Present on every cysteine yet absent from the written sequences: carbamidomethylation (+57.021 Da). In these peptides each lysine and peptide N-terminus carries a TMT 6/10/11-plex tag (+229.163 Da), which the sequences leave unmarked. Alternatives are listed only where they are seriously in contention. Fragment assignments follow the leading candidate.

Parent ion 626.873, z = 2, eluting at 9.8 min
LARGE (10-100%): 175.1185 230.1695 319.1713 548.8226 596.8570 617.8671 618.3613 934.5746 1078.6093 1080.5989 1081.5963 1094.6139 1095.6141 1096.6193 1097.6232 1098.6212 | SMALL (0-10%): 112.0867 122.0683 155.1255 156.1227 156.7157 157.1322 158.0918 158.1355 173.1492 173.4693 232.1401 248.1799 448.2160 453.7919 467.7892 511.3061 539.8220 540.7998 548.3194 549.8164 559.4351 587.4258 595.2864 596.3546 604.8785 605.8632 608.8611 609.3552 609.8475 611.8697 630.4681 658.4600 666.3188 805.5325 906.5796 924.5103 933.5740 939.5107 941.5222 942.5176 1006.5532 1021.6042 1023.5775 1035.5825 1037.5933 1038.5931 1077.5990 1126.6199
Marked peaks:
  175.1185 y_1
  232.1401 y_2
  319.1713 y_3
  448.2160 y_4
  595.2864 y_5
  666.3188 y_6
  587.4258 b_1
  658.4600 b_2
  805.5325 b_3
  934.5746 b_4
  467.7892 b_4(2+)
  1021.6042 b_5
  511.3061 b_5(2+)
  539.8220 b_6(2+)
  158.0918 y_1-NH3
  559.4351 a_1
  630.4681 a_2
  906.5796 a_4
  617.8671 precursor-H2O(2+)
  618.3613 precursor-NH3(2+)
  112.0867 Imm-R-NH3
  230.1695 whole tag
Possible identities:
  KAFESGR, near certain
PTMs: only the fixed ones
Share of listed intensity explained: 36%
Bond coverage: 6 of 6
Organism: Chaetomium thermophilum
Order not fixed by the main ion series: none

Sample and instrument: Sampled organism(s): Thermochaetoides thermophila. Experimental condition: strain: CGMCC 3.17990; material: mycelium; medium: CCM medium; time: 3 days growth; temperature: 30, 50 and 55 °C mixed in one TMT set; fraction: 16. Cleavage enzyme: trypsin. Measured on Q Exactive Plus (HCD).